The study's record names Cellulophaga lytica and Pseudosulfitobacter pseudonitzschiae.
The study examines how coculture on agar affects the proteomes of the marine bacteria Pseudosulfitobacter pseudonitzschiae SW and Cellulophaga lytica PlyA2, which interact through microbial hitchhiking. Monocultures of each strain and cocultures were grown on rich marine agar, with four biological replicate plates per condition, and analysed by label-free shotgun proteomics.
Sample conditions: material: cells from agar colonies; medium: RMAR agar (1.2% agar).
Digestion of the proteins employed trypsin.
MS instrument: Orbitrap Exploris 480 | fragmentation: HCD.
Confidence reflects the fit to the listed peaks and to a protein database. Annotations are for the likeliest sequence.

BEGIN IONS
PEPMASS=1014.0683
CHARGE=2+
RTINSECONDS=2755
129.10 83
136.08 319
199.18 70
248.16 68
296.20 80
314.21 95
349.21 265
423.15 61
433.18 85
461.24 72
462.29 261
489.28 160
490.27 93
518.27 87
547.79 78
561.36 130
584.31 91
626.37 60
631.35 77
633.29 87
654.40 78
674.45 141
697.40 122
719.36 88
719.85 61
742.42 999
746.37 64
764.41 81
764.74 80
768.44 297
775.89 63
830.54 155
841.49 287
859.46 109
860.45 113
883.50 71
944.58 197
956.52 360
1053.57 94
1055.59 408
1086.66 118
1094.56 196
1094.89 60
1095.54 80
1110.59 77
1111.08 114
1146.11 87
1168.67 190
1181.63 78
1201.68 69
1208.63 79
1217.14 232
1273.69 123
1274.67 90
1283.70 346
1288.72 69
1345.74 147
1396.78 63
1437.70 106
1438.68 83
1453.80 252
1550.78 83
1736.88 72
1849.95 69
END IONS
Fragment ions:
mz,ion
742.42,y7
1055.59,y10
956.52,y9
1283.70,y12
841.49,y8
1453.80,y14
1168.67,y11
489.28,y4
859.46,b8
314.21,b3
433.18,internal M[Oxidation]GLD
296.20,b3-H2O
631.35,b6
461.24,internal ISLM[Oxidation]
199.18,a2
1396.78,y13
Potential peptides:
- LISLM[Oxidation]GLDIVDVPGVTVNR (prob. 0.99)
Modified residues: oxidation on M5
Monoisotopic mass: 2026.1133 Da
Matched intensity: 40%
Source protein: Acetyl-CoA acetyltransferase (Celly_2544, F0RIL7)
Taxon: Cellulophaga lytica
Order not shown by the fragments: L1-S3, L4-M5, P13-V15, T16-R19